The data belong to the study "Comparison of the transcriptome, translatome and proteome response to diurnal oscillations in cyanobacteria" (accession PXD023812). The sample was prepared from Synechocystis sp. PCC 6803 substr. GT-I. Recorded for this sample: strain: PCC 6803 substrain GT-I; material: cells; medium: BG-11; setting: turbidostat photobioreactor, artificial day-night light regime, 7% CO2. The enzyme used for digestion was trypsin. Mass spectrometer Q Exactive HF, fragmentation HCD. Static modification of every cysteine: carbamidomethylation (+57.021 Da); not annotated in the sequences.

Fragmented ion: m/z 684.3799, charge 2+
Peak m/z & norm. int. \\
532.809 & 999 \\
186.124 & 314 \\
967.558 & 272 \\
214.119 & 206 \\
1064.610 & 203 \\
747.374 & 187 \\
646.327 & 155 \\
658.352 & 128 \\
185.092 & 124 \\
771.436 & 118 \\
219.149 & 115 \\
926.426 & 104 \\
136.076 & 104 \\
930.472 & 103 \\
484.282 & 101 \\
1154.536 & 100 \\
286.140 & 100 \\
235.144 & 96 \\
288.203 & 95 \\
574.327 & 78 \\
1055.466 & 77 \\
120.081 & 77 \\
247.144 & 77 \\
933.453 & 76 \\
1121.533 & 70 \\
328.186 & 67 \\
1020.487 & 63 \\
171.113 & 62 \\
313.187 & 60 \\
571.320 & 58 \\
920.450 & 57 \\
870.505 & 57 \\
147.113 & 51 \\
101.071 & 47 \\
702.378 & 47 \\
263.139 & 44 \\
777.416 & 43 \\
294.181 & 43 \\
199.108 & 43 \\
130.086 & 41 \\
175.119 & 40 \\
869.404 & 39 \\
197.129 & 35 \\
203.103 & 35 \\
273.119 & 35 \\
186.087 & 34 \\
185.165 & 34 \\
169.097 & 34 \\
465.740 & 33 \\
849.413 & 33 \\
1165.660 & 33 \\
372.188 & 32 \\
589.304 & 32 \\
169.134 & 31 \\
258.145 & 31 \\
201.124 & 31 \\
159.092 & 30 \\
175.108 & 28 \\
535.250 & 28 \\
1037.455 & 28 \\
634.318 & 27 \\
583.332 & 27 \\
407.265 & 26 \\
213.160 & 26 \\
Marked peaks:
175.119,y1
288.203,y2
571.320,y5
658.352,y6
771.436,y7
870.505,y8
967.558,y9
484.282,y9^2
1064.610,y10
532.809,y10^2
1165.660,y11
583.332,y11^2
203.103,b2
574.327,y11-H2O^2
185.092,b2-H2O
286.140,b3-H2O
175.108,a2
169.134,int. PV-CO
171.113,int. TP-CO
185.165,int. VL-CO
197.129,int. PV
199.108,int. TP
201.124,int. LS
213.160,int. VL
258.145,int. LSG
294.181,int. PPV
407.265,int. PPVL
Interpretation: TTTPPVLSGPEIR [0.99]
PTMs: none
Formula: C60H102N16O20
Theoretical neutral mass: 1366.7456 Da
Precursor error: -0.3 ppm
Intensity explained: 51%
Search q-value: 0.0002
Source protein: Alanine--tRNA ligase (alaS, P74423)
Location: 2-14
Taxon: Synechocystis sp.
Order not shown by the fragments: G9-E11